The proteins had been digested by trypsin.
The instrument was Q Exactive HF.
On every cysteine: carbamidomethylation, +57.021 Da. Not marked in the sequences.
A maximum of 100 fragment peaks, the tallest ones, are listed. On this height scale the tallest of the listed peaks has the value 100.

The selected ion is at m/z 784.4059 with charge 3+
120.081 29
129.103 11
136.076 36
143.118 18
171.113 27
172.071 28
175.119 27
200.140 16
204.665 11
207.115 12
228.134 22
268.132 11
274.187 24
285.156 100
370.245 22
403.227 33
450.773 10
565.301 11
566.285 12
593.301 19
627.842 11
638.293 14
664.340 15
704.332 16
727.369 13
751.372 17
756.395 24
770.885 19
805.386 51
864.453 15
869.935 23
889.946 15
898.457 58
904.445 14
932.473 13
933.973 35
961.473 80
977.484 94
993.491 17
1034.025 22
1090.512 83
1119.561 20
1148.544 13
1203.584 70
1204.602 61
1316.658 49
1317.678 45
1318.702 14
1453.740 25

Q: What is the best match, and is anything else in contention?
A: IGNLSAGPTSHLLEGVTWDEVR - 99%

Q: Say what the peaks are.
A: 175.119 -> y1+, 274.187 -> y2+, 403.227 -> y3+, 704.332 -> y5+, 805.386 -> y6+, 904.445 -> y7+, 961.473 -> y8+, 1090.512 -> y9+, 1203.584 -> y10+, 1316.658 -> y11+, 1453.740 -> y12+, 727.369 -> y12++, 770.885 -> y13++, 869.935 -> y15++, 933.973 -> y17++, 977.484 -> y18++, 1034.025 -> y19++, 1119.561 -> y21++, 171.113 -> b2+, 285.156 -> b3+, 898.457 -> b10+, 593.301 -> y10-H2O++, 889.946 -> y16-NH3++, 268.132 -> b3-NH3+, 566.285 -> b12-NH3++, 143.118 -> a2+, 172.071 -> int. GN, 200.140 -> int. NL-CO, 228.134 -> int. NL

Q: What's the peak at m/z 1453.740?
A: The peak at m/z 1453.740 is the ion y12+, which here means the last 12 residues (HLLEGVTWDEVR), charge 1+.

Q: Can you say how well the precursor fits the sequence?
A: Taking 784.4045 as the calculated m/z, the error equals +1.8 ppm.